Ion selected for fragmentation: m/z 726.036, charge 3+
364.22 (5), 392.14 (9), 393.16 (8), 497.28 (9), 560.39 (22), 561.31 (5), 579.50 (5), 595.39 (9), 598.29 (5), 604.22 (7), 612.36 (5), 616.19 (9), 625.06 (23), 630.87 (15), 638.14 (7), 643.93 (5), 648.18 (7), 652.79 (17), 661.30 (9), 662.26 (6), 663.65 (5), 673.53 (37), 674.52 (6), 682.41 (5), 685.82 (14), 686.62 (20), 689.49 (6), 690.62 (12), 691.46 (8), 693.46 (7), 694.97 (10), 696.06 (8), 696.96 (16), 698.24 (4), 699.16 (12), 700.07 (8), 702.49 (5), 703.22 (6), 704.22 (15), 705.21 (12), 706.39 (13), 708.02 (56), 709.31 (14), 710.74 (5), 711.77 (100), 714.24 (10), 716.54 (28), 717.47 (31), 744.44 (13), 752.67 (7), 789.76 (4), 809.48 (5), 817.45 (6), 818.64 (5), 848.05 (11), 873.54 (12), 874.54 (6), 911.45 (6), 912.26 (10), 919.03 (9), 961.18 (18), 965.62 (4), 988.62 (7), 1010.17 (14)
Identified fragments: y5 = 560.39 | y6 +L = 673.53 | y7 +A = 744.44 | y8 +E = 873.54 | y13^2 = 711.77 | y16^2 +KDR = 911.45 | y17^2 +V = 961.18 | b5 = 598.29 | b11^2 = 652.79 | b12-H2O^2 = 708.02 | y5 13C = 561.31 | y6 13C = 674.52 | y8 13C = 874.54
Proposed sequence: [Carbamidomethyl]-TPVKDRFSAEDEALSNIAR
Posterior probability: 0.70
Observed mass: 2175.086 Da

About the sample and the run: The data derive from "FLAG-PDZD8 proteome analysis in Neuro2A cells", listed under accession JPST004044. The sample derives from Mus musculus. The sample: strain: Neuro2A; material: cells; extract: FLAG immunoprecipitate. Protease: trypsin. Analysis was carried out on LTQ Orbitrap. Expect fragment mass errors of up to 0.5 m/z.